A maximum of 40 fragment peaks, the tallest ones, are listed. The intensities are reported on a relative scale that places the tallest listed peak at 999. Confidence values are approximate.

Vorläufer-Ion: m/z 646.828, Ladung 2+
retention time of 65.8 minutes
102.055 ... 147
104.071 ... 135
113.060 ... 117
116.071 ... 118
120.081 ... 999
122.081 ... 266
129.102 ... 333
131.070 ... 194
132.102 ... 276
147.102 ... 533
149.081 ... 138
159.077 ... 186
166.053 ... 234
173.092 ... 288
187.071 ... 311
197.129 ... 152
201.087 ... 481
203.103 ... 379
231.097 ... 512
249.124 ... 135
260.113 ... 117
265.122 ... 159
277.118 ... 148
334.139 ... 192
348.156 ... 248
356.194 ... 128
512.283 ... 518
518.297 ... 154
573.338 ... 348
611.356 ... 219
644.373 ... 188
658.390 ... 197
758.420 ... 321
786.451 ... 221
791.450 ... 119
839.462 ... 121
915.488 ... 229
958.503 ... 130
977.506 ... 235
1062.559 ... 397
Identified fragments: 102.055 [imm(E)], 120.081 [imm(F)], 132.102 [y1], 203.103 [a2], 231.097 [b2], 658.390 [y5], 786.451 [y6], 915.488 [y7], 1062.559 [y8]
Ranked matches: {"TEFEQQERLL": 0.99}
PTMs: none; Chemical formula: C56H89N15O20; Calculated monoisotopic mass: 1291.6408 Da; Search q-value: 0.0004; Taxon: Homo sapiens

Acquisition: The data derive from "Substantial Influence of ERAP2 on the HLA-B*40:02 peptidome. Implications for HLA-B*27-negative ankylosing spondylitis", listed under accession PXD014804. The sample was taken from Homo sapiens. The study asks how the aminopeptidase ERAP2 shapes the peptide repertoire presented by HLA-B*40:02, an MHC class I allele linked to ankylosing spondylitis. HLA-B*40:02-bound peptides from wild-type and CRISPR ERAP2-knockout C1R-B*40:02 transfectant cells were compared by label-free quantitative LC-MS/MS, with three independent preparations per cell line. Sample conditions: strain: HMy2.C1R transfected with HLA-B*40:02; material: B lymphoblastoid cells; extract: HLA class I-bound peptides (W6/32 immunoaffinity, acid elution). The peptides were analyzed without enzymatic digestion. For these measurements the instrument was Q Exactive and fragmentation was done by HCD.